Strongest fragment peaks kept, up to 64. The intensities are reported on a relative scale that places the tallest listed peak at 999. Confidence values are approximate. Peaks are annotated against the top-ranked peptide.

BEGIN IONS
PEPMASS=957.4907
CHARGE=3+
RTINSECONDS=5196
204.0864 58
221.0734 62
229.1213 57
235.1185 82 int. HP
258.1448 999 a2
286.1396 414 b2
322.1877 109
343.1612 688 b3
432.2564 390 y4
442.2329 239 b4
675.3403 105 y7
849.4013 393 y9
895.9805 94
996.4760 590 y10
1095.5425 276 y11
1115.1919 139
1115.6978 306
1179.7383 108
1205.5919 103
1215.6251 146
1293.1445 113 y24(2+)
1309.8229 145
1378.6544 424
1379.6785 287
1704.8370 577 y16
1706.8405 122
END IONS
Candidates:
1) (cam)-DLGVLDVIFHPTQPWVFSSGADGTVR - long shot
2) D(cam)LGVLDVIFHPTQPWVFSSGADGTVR - long shot
Positional isomers that this scan does not fully resolve.

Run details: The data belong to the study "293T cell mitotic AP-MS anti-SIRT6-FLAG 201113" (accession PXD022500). Species sampled: Homo sapiens. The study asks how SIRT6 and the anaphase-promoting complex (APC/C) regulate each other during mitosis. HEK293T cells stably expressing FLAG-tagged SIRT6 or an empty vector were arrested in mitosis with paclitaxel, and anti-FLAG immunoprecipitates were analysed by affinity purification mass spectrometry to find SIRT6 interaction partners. The sample: strain: HEK293T; material: cells; treatment: paclitaxel (mitotic arrest); time: mitosis; medium: DMEM with 10% fetal bovine serum; extract: anti-FLAG immunoprecipitation, in-gel digest. Proteolysis was carried out with trypsin. The mass spectrometer used was Q Exactive HF, with HCD as the fragmentation method.